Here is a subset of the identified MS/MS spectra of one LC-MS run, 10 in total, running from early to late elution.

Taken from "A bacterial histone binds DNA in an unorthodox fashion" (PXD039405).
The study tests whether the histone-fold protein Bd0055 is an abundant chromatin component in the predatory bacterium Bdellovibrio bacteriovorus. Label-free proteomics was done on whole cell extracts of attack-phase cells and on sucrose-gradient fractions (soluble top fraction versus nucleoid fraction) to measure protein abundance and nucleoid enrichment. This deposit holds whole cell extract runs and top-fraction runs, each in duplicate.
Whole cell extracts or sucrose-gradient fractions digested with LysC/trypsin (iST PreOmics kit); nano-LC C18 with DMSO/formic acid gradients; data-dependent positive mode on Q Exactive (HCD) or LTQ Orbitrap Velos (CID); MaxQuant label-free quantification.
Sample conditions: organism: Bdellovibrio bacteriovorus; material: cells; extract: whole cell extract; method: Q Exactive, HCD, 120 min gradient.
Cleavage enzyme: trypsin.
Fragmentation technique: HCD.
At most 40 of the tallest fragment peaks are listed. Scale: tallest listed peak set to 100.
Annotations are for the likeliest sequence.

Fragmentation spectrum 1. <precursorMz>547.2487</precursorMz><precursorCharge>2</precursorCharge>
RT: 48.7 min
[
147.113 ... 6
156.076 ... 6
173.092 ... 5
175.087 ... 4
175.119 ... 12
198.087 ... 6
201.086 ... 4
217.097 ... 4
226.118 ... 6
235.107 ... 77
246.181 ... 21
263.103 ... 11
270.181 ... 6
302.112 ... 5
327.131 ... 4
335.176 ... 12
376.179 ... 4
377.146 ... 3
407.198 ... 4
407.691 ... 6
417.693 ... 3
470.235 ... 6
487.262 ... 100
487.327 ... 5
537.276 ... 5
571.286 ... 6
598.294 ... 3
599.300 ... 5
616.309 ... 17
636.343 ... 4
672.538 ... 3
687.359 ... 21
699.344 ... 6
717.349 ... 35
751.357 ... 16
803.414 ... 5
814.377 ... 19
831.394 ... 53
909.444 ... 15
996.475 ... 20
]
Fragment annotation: y4 487.262; a2 235.107; y7 831.394; y6 717.349; y7-17 814.377; y5 616.309; y1 175.119; b2 263.103; y6-18 699.344; y7-17^2+ 407.691; PQ internal 226.118; y4-17 470.235; y7-18^2+ 407.198; b3 377.146; y5-18 598.294
Proposed peptides:
#1 DFNTEPQSR [99%]
Calculated mass: 1092.4836 Da

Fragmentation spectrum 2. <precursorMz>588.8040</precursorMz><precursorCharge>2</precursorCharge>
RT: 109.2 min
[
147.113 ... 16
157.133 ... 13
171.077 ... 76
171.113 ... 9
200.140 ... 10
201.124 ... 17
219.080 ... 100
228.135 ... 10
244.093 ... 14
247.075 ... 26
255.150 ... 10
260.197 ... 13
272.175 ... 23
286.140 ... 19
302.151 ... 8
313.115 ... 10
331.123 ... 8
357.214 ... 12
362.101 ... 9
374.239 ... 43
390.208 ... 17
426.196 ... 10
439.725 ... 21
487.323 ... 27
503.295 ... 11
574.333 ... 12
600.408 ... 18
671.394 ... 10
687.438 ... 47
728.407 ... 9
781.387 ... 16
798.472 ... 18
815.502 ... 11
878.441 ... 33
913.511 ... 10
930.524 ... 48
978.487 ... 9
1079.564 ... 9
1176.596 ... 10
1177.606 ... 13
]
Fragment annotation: a2 219.080; y8 930.524; y6 687.438; y3 374.239; y4 487.323; b2 247.075; y5 600.408; y7-17 798.472; SL internal 201.124; y1 147.113; DQ internal 244.093; precursor 13C 1177.606; y2 260.197; y3-17 357.214; y7 815.502; IN-28 internal 200.140; DQS-18 internal 313.115; IN internal 228.135; precursor 1176.596; b3 362.101; DQS internal 331.123
Proposed peptides:
#1 DMDQSLINLK [90%]
Calculated mass: 1175.5856 Da | Protein: Polyketide cyclase (B9G79_01320, A0A1Z3N4I7)

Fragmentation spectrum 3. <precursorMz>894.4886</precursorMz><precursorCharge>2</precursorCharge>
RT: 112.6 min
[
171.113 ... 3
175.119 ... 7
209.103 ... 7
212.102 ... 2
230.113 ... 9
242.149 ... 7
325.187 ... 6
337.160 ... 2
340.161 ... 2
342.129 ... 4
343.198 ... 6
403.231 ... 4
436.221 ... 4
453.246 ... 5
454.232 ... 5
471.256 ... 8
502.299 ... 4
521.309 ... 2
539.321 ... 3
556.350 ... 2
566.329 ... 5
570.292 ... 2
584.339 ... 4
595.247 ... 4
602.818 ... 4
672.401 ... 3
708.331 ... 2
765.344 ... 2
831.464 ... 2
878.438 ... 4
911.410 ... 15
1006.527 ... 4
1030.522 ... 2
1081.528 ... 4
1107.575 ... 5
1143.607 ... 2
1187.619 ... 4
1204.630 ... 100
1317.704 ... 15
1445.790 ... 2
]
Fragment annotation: y11 1204.630; y12 1317.704; TQ internal 230.113; b5 471.256; y1 175.119; b3 242.149; b4-18 325.187; b4 343.198; b5-18 453.246; b6-18 566.329; y10 1107.575; b5-17 454.232; b12 1187.619; y3 403.231; b6 584.339; y9 1006.527; y4 502.299; y11^2+ 602.818; y6 672.401; b2 171.113; TQ-18 internal 212.102; y13 1445.790
Proposed peptides:
#1 LGATQLPTGNYAVVIDR [99%]
Calculated mass: 1786.9577 Da | Protein: Putative inactivated Zn-dependent peptidase, PMBA ortholog (pmbA, Q6MPA0)
Further peaks fit a co-eluting peptide: AHQEELGIPEDFFEK (2+), giving b2 209.103; b3 337.160; y4 570.292; b5 595.247; b6 708.331; b8 878.438; y7 911.410

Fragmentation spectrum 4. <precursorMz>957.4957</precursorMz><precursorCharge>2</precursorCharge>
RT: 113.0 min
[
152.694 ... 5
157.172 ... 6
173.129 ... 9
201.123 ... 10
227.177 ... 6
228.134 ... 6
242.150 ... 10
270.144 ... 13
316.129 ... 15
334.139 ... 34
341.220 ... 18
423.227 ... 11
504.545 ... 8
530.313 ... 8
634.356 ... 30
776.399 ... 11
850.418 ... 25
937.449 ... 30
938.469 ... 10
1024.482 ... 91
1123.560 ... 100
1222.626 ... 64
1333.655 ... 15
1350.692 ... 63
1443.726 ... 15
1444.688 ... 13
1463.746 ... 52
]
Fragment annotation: y11 1123.560; y10 1024.482; y12 1222.626; y13 1350.692; y14 1463.746; b3-18 334.139; y6 634.356; y9 937.449; y8 850.418; VLQ internal 341.220; y13-17 1333.655; TV internal 201.123; LQ internal 242.150; TV-28 internal 173.129; QV internal 228.134
Proposed peptides:
#1 YSTVLQVVSSTDTSVTAR [90%]
Calculated mass: 1912.9742 Da | Protein: Protein translocase subunit SecD (secD, Q6MKZ2)

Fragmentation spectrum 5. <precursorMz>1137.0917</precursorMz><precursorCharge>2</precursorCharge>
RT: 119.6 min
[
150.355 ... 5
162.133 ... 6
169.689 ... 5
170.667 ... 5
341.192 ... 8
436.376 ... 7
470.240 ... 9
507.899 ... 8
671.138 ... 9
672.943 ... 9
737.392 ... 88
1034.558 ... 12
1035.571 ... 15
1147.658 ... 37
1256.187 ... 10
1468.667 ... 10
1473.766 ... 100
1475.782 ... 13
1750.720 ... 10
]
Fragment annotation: y15 1473.766; y7 737.392; y10 1034.558; y4 470.240; y3 341.192
Proposed peptides:
#1 LNTSGVDLPGGDLPSLPGIEHGK [90%]
Calculated mass: 2272.1699 Da | Protein: Uncharacterized protein (Bd0523, Q6MQE7)

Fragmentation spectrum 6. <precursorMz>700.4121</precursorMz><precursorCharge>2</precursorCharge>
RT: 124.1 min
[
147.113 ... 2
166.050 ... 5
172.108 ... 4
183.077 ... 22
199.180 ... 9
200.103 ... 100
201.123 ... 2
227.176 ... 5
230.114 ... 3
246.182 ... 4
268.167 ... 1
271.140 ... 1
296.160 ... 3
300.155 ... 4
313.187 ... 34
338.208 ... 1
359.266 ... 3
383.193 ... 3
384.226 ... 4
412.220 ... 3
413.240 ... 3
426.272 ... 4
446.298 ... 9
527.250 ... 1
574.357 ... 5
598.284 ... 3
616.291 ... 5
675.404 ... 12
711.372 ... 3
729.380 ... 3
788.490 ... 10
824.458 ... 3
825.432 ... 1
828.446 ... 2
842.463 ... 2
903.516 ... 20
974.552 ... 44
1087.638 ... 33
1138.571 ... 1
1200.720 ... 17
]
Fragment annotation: b2 200.103; y9 974.552; b3 313.187; y10 1087.638; b2-17 183.077; y8 903.516; y11 1200.720; y6 675.404; y7 788.490; II-28 internal 199.180; y4 446.298; II internal 227.176; y5 574.357; a2 172.108; IAD internal 300.155; b4 426.272; y2 246.182; IIAD internal 413.240; TQ internal 230.114; b3-17 296.160; y3 359.266; y1 147.113; SL internal 201.123; y6^2+ 338.208
Proposed peptides:
#1 AQIIADITQSLVK [99%]
Calculated mass: 1398.8082 Da | Protein: 4-oxalocrotonate tautomerase-like domain-containing protein (yhhW, Q6MH71)

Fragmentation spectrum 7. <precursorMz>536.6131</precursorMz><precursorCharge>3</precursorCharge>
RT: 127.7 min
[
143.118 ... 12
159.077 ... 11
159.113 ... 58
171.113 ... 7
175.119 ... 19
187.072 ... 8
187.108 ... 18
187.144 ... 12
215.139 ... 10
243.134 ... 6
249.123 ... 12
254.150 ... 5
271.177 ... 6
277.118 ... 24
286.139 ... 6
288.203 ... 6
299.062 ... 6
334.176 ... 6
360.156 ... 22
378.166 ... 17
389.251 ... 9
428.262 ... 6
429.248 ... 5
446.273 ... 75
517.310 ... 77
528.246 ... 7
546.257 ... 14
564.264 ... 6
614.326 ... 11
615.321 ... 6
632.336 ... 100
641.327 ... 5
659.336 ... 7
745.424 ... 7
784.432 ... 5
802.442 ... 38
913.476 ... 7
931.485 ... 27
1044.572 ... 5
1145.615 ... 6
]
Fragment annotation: y6 632.336; y5 517.310; y4 446.273; a2 159.113; y8 802.442; y9 931.485; FE internal 277.118; FET-18 internal 360.156; y1 175.119; b2 187.108; FET internal 378.166; b5-18 546.257; TI-28 internal 187.144; FE-28 internal 249.123; GL-28 internal 143.118; GT internal 159.077; y6-18 614.326; TI internal 215.139; y3 389.251; EG internal 187.072; y9-18 913.476; y7 745.424; b6-18 659.336; GL internal 171.113; b5 564.264; y2-17 271.177; y4-18 428.262; y11 1145.615; b3 334.176; GLD internal 286.139; y2 288.203; IE internal 243.134; y4-17 429.248; y8-18 784.432; y10 1044.572
Proposed peptides:
#1 SVFETIEGLDAGTLR [99%]
Calculated mass: 1606.8203 Da | Protein: DapD protein (dapD, Q6MM68)

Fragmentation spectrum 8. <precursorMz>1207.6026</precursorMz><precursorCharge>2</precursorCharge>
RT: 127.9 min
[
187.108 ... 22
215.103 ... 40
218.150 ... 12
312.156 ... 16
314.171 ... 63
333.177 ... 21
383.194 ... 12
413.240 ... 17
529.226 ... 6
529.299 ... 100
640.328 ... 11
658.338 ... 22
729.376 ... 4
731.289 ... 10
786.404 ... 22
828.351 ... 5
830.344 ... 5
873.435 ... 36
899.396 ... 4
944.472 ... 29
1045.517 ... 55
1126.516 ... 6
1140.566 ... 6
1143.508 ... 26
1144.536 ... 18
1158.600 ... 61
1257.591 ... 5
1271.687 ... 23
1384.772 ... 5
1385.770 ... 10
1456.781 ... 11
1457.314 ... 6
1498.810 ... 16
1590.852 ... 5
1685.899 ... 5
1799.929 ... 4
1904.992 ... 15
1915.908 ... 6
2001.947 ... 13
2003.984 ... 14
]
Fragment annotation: y5 529.299; b3 314.171; y12 1158.600; y11 1045.517; b2 215.103; y9 873.435; y10 944.472; b11 1143.508; y13 1271.687; y8 786.404; y6 658.338; a2 187.108; y3 333.177; b4 413.240; PVD internal 312.156; y15 1498.810; y20 2001.947; PVDA internal 383.194; y2 218.150; y6-18 640.328; y14 1384.772; y7 729.376
Proposed peptides:
#1 DVVVSDDGENLILTASGAEPVDAK [99%]
Calculated mass: 2413.1860 Da | Protein: Uncharacterized protein (B9G79_07260, A0A1Z3N7F4)

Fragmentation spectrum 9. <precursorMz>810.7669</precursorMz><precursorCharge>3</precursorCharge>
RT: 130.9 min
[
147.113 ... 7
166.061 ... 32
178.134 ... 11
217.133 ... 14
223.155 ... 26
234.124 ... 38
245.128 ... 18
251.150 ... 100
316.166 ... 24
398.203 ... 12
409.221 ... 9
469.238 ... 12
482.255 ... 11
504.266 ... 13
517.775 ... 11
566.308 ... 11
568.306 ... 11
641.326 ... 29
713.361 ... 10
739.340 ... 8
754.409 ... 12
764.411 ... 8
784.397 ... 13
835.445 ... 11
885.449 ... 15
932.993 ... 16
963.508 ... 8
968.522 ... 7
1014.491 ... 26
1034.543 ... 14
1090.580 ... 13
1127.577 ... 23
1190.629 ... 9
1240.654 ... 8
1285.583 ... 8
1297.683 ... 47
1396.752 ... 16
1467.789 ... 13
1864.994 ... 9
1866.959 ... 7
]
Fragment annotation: b2 251.150; y11 1297.683; y5 641.326; y8 1014.491; a2 223.155; PFA internal 316.166; y9 1127.577; PF internal 245.128; y12 1396.752; y17^2+ 932.993; y7 885.449; PF-28 internal 217.133; b10 1034.543; y13 1467.789; y4 504.266; y20^2+ 1090.580; PTAQA internal 469.238; y6 754.409; PTAQ internal 398.203; PTAQAV internal 568.306; b5 566.308; b10^2+ 517.775; b9^2+ 482.255; b8 835.445; b8-18^2+ 409.221; b12 1190.629; y17 1864.994; y10 1240.654; b9 963.508; b7 764.411; y18^2+ 968.522; y1 147.113
Proposed peptides:
#1 LHPFAPTAQAVGLIEMIHDLEK [99%]
Calculated mass: 2429.2777 Da | Protein: Glycine dehydrogenase (decarboxylating) (gcvP, Q6MPZ6)

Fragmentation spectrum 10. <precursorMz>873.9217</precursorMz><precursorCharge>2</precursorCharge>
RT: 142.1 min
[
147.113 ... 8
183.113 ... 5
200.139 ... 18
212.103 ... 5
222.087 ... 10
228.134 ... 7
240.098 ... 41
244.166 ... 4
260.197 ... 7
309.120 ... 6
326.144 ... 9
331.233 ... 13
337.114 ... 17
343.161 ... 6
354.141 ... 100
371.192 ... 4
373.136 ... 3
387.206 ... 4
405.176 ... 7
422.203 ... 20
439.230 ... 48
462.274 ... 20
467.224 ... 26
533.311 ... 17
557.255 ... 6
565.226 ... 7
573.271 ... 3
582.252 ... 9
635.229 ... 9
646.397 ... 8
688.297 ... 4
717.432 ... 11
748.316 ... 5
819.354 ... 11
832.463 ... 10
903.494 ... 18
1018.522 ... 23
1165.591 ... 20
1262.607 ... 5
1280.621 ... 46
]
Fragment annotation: b3 354.141; a4 439.230; y12 1280.621; b2 240.098; b4 467.224; y10 1018.522; y11 1165.591; y4 462.274; NI-28 internal 200.139; y9 903.494; y5 533.311; b3-17 337.114; y3 331.233; y7 717.432; b2-18 222.087; y8 832.463; b5 582.252; a3 326.144; y1 147.113; y6 646.397; b5-17 565.226; y2 260.197; NI internal 228.134; NID internal 343.161; a2 212.103; y12-18 1262.607; ADAL internal 371.192; ALAM internal 387.206; DADA internal 373.136
Proposed peptides:
#1 [Gln->pyro-Glu]-QQNIDFDADALAMALK [99%]
Calculated mass: 1745.8294 Da | Protein: Peptidyl-prolyl cis-trans isomerase (B9G79_06445, A0A1Z3N6W7)